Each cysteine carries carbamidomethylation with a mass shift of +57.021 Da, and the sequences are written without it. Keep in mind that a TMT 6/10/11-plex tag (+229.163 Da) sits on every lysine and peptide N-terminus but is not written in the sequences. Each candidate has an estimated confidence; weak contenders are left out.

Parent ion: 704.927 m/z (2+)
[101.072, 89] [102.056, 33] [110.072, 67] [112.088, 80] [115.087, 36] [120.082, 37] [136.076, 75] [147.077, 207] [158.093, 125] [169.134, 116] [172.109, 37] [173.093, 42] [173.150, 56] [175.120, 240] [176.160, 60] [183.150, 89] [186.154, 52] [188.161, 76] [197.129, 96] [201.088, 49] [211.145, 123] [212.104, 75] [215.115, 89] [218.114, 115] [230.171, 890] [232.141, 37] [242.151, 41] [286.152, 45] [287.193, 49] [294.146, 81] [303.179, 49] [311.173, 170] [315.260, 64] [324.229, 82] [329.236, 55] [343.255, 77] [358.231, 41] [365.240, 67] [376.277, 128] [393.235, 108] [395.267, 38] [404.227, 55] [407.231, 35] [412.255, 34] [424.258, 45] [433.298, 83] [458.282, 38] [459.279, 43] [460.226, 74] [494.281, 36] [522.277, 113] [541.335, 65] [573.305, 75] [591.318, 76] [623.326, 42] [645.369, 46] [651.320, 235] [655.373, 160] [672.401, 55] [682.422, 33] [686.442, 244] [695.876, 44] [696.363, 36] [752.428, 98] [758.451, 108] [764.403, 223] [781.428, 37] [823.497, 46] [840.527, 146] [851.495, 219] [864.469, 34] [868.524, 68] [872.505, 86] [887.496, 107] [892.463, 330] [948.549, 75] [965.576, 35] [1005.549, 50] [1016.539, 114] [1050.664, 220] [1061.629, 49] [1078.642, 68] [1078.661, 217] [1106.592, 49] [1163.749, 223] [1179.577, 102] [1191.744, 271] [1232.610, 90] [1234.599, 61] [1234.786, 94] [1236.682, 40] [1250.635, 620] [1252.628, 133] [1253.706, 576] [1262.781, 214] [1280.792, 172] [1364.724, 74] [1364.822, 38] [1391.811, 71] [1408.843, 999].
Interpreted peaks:
| m/z | ion |
|---|---|
| 147.077 | y1 +Q |
| 218.114 | y2 +A |
| 541.335 | y5 +PLL |
| 287.193 | b1 +G |
| 358.231 | b2 +A |
| 459.279 | b3 +T |
| 672.401 | b5 +GR |
| 868.524 | b7 +PV |
| 965.576 | b8 +P |
| 1078.661 | b9 +L |
| 1191.744 | b10 +L |
| 1262.781 | b11 +A |
| 201.088 | y2-NH3 |
| 655.373 | b5-NH3 |
| 752.428 | b6-NH3 |
| 851.495 | b7-NH3 |
| 948.549 | b8-NH3 |
| 1061.629 | b9-NH3 |
| 840.527 | a7 |
| 1050.664 | a9 |
| 1163.749 | a10 |
| 1234.786 | a11 |
| 1408.843 | p |
| 101.072 | imm. Q |
| 112.088 | imm. R-NH3 |
| 230.171 | intact tag |
Best hit: GATGRPVPLLAQ, 99%
Mods: only the fixed ones
Theoretical neutral mass: 1407.8401 Da
Cleavages seen: 9 of 11
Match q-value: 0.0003
Termini: one end was not made by the enzyme
Residues the ladder does not order: G4-R5, P6-V7

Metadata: Biological source: Cupriavidus necator H16. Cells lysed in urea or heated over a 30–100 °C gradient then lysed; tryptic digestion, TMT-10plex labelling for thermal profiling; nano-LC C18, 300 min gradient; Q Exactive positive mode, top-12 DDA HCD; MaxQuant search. Experimental condition: strain: H16; material: cells. The peptides come from proteins digested with trypsin. Data acquired on Q Exactive. The peak lists were processed by MaxQuant, which moves fragments of known charge to their 1+ m/z.